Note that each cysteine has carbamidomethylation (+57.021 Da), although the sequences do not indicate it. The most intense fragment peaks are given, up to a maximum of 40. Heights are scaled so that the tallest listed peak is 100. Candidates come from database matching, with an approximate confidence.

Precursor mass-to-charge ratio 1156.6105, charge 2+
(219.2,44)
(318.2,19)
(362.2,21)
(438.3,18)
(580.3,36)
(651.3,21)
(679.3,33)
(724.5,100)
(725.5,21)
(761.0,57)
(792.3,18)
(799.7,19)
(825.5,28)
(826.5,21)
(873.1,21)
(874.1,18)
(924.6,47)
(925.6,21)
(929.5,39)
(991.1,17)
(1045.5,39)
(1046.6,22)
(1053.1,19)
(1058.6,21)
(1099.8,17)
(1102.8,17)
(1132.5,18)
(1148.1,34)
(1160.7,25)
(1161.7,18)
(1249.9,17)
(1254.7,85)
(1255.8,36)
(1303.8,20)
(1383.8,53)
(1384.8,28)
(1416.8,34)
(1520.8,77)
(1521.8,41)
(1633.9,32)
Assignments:
mz,ion
724.5,y6
1254.7,y11
1520.8,y13
761.0,y13²⁺
1383.8,y12
924.6,y8
219.2,b2
1521.8,y13 13C
929.5,b8
580.3,b5
1255.8,y11 13C
1148.1,p-H2O²⁺
679.3,b6
1633.9,y14
1384.8,y12 13C
825.5,y7
725.5,y6 13C
651.3,a6
925.6,y8 13C
1058.6,b9
318.2,b3
792.3,b7
Putative IDs:
#1 AFVFDVIHEGCLVTPPELLR - 0.99
Mods: only the fixed ones | Elemental formula: C107H166N26O29S | Theoretical neutral mass: 2311.2035 Da | Error: +1.3 ppm | Intensity explained: 70% | Bond coverage: 10 of 19 | Species: Homo sapiens | Order not shown by the fragments: A1-F2, F4-D5, G10-L12, P15-R20

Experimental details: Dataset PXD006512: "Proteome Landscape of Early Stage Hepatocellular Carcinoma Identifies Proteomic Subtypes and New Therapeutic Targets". This sample is of Homo sapiens origin. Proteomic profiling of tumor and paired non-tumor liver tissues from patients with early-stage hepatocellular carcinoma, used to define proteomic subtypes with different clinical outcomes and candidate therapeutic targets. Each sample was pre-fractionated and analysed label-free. The peptides come from proteins digested with trypsin. Instrument = Orbitrap Fusion; fragmentation = HCD. Low-resolution MS/MS; allow 0.5 m/z on fragment masses.